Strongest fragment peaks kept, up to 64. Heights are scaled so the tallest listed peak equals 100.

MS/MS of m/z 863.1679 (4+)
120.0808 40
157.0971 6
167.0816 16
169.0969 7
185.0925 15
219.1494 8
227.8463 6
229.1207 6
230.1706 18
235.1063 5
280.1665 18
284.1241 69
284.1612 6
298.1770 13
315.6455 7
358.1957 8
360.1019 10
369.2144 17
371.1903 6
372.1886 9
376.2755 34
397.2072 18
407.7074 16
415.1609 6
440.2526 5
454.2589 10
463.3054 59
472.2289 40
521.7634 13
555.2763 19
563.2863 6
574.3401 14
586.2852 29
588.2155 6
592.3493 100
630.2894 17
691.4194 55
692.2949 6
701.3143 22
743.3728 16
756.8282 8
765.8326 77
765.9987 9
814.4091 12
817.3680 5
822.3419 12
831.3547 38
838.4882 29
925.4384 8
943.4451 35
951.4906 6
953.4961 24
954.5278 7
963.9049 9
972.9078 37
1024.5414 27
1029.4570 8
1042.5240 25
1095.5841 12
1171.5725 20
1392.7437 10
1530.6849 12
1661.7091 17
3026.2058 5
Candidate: (+229.16)-SH(+15.99)C(+57.02)IAEVEN(+0.98)DEMPADLPSLAADFVESK(+229.16) - confident
Molecular formula: C142[13C]8H235N33[15N]2O53S2
Monoisotopic mass: 3448.6420 Da
Intensity explained: 93%
Backbone bonds with an ion: 19 of 26
Protein's organism: Homo sapiens
Stretches of unproven order: S1-C3, N9-D10, P13-D15, P17-L19
Peak assignments:
y1: 376.2755
y2: 463.3054
y3: 592.3493
y4: 691.4194
y5: 838.4882
y6: 953.4961
y7: 1024.5414
y8: 1095.5841
y11: 1392.7437
b3: 630.2894
b3^2: 315.6455
b4: 743.3728
b4^2: 372.1886
b5: 814.4091
b5^2: 407.7074
b6: 943.4451
b6^2: 472.2289
b7: 1042.5240
b7^2: 521.7634
b8: 1171.5725
b8^2: 586.2852
b10^2: 701.3143
b11: 1530.6849
b11^2: 765.8326
b12: 1661.7091
b12^2: 831.3547
b15^2: 972.9078
b16^2: 1029.4570
y3-18: 574.3401
y16-18^2: 951.4906
b6-18: 925.4384
b10-18^2: 692.2949
b11-18^2: 756.8282
b12-18^2: 822.3419
b15-18^2: 963.9049
int PS-28: 157.0971
int PS-18: 167.0816
int PA: 169.0969
int PS: 185.0925
int EV: 229.1207
int LPS-18: 280.1665
int PAD: 284.1241
int LPS: 298.1770
int EN(+0.98)D: 360.1019
int PSLA: 369.2144
int LAAD: 371.1903
int PADL: 397.2072
int PSLAA: 440.2526
int PSLAAD: 555.2763
imm. F: 120.0808
whole tag: 230.1706

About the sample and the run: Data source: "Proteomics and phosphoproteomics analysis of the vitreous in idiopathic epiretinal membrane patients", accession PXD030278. Sample: Homo sapiens. Conditions of this sample: material: vitreous humor. Digested with trypsin. Instrument and fragmentation method: Orbitrap Exploris 480, HCD.